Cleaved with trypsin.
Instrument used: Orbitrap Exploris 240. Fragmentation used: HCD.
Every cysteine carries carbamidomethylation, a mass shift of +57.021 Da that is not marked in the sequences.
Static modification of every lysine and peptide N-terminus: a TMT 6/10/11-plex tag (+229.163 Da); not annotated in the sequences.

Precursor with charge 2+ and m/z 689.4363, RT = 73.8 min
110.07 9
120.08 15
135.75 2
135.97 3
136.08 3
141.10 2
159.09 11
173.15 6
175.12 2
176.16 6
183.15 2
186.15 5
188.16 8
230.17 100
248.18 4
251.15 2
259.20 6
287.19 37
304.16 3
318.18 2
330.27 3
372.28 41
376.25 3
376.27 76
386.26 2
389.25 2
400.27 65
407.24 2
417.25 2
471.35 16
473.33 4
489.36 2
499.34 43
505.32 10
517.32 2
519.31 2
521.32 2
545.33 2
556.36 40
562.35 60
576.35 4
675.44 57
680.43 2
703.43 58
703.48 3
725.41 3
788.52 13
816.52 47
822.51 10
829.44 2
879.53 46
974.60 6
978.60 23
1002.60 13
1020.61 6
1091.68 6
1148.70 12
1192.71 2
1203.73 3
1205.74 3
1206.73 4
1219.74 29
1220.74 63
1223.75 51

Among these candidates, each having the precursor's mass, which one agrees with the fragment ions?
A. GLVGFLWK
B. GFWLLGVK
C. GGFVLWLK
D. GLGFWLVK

A. Per candidate, the matched b and y ions number 14 for A, 4 for B, 8 for C and 6 for D.

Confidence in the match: near certain
Peaks accounted for: 120.08 -> immonium F, 159.09 -> immonium W, 230.17 -> tag ion, 259.20 -> a1, 287.19 -> b1, 304.16 -> internal VGF, 318.18 -> internal GFL, 372.28 -> a2, 376.27 -> y1, 400.27 -> b2, 417.25 -> internal LVGF, 471.35 -> a3, 499.34 -> b3, 545.33 -> y2-NH3, 556.36 -> b4, 562.35 -> y2, 675.44 -> y3, 680.43 -> p-H2O²⁺, 703.43 -> b5, 788.52 -> a6, 816.52 -> b6, 822.51 -> y4, 879.53 -> y5, 974.60 -> a7, 978.60 -> y6, 1002.60 -> b7, 1091.68 -> y7